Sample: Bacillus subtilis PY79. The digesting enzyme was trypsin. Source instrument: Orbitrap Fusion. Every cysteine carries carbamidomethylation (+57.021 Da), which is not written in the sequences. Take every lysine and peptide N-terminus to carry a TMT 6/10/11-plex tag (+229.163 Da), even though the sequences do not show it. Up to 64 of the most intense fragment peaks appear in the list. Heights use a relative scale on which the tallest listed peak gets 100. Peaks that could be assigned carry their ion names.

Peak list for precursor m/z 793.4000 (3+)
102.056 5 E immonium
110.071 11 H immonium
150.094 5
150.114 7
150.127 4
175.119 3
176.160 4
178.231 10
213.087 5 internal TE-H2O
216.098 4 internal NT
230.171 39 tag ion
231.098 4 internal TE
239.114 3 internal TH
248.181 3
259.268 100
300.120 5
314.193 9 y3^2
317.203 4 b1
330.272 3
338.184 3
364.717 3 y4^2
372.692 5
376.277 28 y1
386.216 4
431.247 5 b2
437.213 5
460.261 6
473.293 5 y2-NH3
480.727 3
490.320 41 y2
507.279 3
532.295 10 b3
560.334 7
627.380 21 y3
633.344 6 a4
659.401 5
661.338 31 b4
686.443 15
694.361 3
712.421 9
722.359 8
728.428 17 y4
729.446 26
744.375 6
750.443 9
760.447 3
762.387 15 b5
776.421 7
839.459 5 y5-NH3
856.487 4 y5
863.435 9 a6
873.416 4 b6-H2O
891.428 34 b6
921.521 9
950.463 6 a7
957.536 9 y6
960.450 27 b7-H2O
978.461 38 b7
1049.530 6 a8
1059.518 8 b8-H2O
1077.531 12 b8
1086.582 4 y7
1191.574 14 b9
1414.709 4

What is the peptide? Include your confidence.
{"SNTETESVNTETQTHNK": "99%"}

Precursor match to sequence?
The calculated value is m/z 793.3994, and the resulting error is +0.8 ppm.

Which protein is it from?
Uncharacterized protein YozQ (yozQ, Q7WY68), residues 31 to 47.

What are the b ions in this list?
b1, b2, b3, b4, b5, b6, b7, b8 and b9.

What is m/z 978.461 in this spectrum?
At m/z 978.461: b7, corresponding to the first 7 residues (SNTETES), charge 1+.